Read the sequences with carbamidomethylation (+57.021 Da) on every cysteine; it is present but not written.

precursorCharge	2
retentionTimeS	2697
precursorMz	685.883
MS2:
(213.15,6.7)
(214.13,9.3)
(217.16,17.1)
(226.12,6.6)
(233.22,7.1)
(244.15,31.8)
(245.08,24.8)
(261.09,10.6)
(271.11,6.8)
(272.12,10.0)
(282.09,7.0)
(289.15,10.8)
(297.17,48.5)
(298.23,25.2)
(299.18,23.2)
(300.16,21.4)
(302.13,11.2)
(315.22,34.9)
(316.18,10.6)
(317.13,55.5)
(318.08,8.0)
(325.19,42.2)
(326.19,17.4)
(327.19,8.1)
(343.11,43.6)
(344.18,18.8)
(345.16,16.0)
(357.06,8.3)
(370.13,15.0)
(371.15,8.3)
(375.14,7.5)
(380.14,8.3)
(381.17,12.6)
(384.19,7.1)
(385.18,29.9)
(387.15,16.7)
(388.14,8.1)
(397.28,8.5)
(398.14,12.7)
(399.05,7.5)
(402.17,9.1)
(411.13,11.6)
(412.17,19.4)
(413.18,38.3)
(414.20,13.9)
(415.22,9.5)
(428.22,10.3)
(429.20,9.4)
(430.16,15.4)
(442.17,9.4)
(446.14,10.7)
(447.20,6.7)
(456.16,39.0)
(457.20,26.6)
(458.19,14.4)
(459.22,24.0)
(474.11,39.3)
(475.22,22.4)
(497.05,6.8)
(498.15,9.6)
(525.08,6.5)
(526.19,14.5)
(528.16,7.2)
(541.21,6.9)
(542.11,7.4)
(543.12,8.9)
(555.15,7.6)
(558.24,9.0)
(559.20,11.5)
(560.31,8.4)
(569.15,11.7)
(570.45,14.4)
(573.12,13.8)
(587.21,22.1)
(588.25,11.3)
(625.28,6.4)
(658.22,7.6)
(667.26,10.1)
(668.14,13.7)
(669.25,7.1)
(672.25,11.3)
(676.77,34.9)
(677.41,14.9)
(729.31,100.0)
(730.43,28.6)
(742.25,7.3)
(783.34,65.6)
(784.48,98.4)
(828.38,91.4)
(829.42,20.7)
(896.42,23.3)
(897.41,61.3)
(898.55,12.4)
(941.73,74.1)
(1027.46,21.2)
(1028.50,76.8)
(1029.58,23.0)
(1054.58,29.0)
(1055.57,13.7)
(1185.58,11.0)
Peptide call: QGMLLVGNVGINR
How sure: confident
Elemental formula: C58H103N19O17S; Calculated monoisotopic mass: 1369.7500 Da; Matched intensity: 31%; Bonds covered: 10 of 12; Taxon: Bacillus subtilis; Order not shown by the fragments: Q1-G2, N12-R13
Annotated peaks: 289.15 y2, 402.17 y3, 459.22 y4, 558.24 y5, 672.25 y6, 729.31 y7, 828.38 y8, 1054.58 y10, 1185.58 y11, 317.13 b3, 430.16 b4, 543.12 b5, 271.11 y2-H2O, 272.12 y2-NH3, 384.19 y3-H2O, 385.18 y3-NH3, 442.17 y4-NH3, 541.21 y5-NH3, 412.17 b4-H2O, 413.18 b4-NH3, 526.19 b5-NH3, 625.28 b6-NH3, 676.77 precursor-H2O++, 414.20 b4-NH3 13C, 730.43 y7 13C, 829.42 y8 13C, 1055.57 y10 13C

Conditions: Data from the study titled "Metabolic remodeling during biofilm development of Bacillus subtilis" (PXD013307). The material is from Bacillus subtilis subsp. subtilis NCIB 3610 = ATCC 6051 = DSM 10. Proteolytic enzyme: trypsin. Fragmentation used: HCD. Fragments were measured at unit resolution, so match them within 0.5 m/z.